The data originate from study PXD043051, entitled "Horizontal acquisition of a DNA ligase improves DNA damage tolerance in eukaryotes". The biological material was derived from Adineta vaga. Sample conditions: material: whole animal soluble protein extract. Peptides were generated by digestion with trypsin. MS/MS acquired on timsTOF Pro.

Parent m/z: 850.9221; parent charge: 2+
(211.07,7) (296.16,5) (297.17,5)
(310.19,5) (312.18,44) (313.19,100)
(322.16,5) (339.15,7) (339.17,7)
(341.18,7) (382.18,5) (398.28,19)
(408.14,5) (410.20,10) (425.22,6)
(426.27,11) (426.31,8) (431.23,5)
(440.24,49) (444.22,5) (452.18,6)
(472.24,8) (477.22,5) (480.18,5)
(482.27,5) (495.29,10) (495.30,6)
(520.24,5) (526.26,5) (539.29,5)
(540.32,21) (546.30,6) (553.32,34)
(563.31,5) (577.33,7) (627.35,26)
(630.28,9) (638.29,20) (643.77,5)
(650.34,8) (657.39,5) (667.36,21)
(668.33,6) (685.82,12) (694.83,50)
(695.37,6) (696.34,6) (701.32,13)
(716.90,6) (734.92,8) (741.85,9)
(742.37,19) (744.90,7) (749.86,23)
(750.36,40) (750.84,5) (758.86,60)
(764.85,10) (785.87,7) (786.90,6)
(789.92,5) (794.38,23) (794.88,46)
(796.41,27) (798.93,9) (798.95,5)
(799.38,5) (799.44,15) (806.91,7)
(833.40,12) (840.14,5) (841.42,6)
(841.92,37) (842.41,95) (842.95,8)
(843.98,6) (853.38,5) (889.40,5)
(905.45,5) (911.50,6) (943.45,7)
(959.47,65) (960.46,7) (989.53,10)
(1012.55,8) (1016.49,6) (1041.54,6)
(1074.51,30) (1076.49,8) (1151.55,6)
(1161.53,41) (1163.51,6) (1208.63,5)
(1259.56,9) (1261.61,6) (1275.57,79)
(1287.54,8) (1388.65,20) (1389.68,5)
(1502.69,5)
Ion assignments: 312.18 y2, 440.24 y3, 553.32 y4, 667.36 y5, 796.41 y6, 959.47 y7, 1074.51 y8, 1161.53 y9, 1275.57 y10, 638.29 y10++, 1388.65 y11, 694.83 y11++, 758.86 y12++, 794.38 y13++, 313.19 b3, 426.27 b4, 540.32 b5, 627.35 b6, 742.37 b7, 905.45 b8, 1261.61 b11, 1389.68 b12, 650.34 y5-NH3, 685.82 y11-H2O++, 749.86 y12-H2O++, 750.36 y12-NH3++, 785.87 y13-NH3++, 296.16 b3-NH3, 398.28 a4, 841.92 parent-H2O++, 842.41 parent-NH3++, 408.14 int DYE
Call: IAQINSDYENLQHR - 0.99
Monoisotopic mass: 1699.8278 Da; Bonds covered: 12 of 13; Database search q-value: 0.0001; Observed mass: 1699.830 Da